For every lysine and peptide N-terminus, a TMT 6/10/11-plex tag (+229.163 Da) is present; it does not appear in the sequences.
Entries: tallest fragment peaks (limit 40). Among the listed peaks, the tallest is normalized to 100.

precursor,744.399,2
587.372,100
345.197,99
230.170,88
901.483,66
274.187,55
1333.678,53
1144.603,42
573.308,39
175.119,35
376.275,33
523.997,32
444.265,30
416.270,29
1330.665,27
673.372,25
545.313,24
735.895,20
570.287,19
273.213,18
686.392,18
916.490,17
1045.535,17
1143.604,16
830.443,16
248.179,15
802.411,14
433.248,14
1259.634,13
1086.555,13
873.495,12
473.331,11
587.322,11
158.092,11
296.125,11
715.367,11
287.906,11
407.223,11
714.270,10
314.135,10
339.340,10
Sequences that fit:
* DVELSGAPSEVR | 99%
PTMs: only the fixed ones
Intensity explained: 54%
Stretches of unproven order: P8-E10
Explained peaks:
587.372,100 unassigned
345.197,99 b1
230.170,88 intact tag
901.483,66 b7
274.187,55 y2
1333.678,53 unassigned
1144.603,42 unassigned
573.308,39 b3
175.119,35 y1
376.275,33 unassigned
523.997,32 unassigned
444.265,30 b2
416.270,29 a2
1330.665,27 unassigned
673.372,25 unassigned
545.313,24 a3
735.895,20 unassigned
570.287,19 y5-NH3
273.213,18 unassigned
686.392,18 b4
916.490,17 unassigned
1045.535,17 unassigned
1143.604,16 y11
830.443,16 b6
248.179,15 unassigned
802.411,14 y8
433.248,14 unassigned
1259.634,13 unassigned
1086.555,13 unassigned
873.495,12 unassigned
473.331,11 unassigned
587.322,11 unassigned
158.092,11 y1-NH3
296.125,11 internal PSE-H2O
715.367,11 y7
287.906,11 unassigned
407.223,11 unassigned
714.270,10 unassigned
314.135,10 internal PSE
339.340,10 unassigned

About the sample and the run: The origin of the sample is Canis lupus familiaris. Recorded for this sample: strain: MDCK-II. enzyme=trypsin. Tandem mass spectra were obtained on Orbitrap Fusion Lumos.